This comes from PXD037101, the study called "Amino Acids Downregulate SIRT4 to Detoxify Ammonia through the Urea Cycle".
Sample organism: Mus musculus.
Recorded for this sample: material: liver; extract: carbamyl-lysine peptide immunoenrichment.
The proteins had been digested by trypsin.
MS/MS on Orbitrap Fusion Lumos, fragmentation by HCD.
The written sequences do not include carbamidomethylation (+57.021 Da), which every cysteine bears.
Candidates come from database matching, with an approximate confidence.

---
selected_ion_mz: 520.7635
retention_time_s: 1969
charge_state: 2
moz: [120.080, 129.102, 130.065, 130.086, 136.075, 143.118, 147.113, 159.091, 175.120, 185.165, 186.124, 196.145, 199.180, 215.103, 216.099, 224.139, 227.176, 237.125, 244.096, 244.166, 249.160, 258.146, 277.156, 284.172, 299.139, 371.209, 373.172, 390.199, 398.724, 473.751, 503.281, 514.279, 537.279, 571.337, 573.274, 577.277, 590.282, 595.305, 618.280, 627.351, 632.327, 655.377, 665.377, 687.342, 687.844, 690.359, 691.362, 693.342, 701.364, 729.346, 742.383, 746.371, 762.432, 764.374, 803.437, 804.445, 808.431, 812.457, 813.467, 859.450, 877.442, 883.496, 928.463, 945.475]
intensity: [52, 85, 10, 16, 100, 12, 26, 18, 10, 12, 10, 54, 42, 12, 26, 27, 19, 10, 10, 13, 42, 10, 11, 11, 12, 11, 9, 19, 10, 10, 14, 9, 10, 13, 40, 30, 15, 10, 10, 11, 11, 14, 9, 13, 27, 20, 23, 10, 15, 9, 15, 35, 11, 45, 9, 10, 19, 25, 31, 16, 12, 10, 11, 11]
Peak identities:
- 120.080: immonium F
- 129.102: y1-H2O
- 130.086: y1-NH3
- 136.075: immonium Y
- 147.113: y1
- 249.160: a2
- 277.156: b2
- 284.172: y2
- 693.342: y5
- 746.371: y6-H2O
- 764.374: y6
- 859.450: y7-H2O
- 877.442: y7
Rank 1: YIAFDFHK (confidence 99%)
Calculated mass: 1039.5127 Da; Explained intensity: 36%; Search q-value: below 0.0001; Protein: Phosphatidylinositol-3-phosphatase SAC1 (Sacm1l, Q9EP69); Position in protein: 335-342; Protein's organism: Mus musculus; Precursor neutral mass: 1039.512 Da